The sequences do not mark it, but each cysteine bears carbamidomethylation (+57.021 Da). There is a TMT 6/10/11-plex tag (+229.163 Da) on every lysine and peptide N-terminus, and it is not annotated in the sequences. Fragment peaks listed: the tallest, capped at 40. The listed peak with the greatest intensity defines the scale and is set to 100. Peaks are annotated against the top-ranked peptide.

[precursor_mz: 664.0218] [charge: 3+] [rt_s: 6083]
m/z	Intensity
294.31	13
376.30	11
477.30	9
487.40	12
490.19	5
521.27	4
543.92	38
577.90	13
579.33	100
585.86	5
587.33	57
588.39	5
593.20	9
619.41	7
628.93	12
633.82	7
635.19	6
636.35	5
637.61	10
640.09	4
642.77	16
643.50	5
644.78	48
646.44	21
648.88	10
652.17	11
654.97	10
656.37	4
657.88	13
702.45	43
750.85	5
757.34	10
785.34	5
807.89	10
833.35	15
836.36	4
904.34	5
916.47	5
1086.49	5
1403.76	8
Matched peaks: 294.31: y3^2 | 376.30: y1 | 487.40: b7^2 | 490.19: y2 | 543.92: b8^2 | 579.33: b9^2 | 587.33: y3 | 588.39: y3+i | 644.78: b10^2 | 656.37: b4 | 702.45: y4 | 757.34: a5 | 785.34: b5 | 807.89: b13^2 or y13-H2O^2 | 833.35: y5 | 904.34: y6 | 916.47: b6 | 1086.49: b8 | 1403.76: b11
Best candidate: QNLAEMGLAMDPNK
P(correct): 99%
Other candidates: none in contention
Modified residues: only the fixed ones
Chemical formula: C79[13C]8H146N20[15N]2O26S2
Calculated monoisotopic mass: 1989.0429 Da
Bonds covered: 10 of 13
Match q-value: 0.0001
From protein: Nucleolar protein 16 (Nop16, Q9CPT5)
Order taken from the database: Q1-A4

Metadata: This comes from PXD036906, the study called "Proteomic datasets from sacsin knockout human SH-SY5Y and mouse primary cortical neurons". The biological material was derived from Mus musculus. Protease: trypsin. Fragmentation was carried out by CID. Fragment tolerance: 0.5 m/z.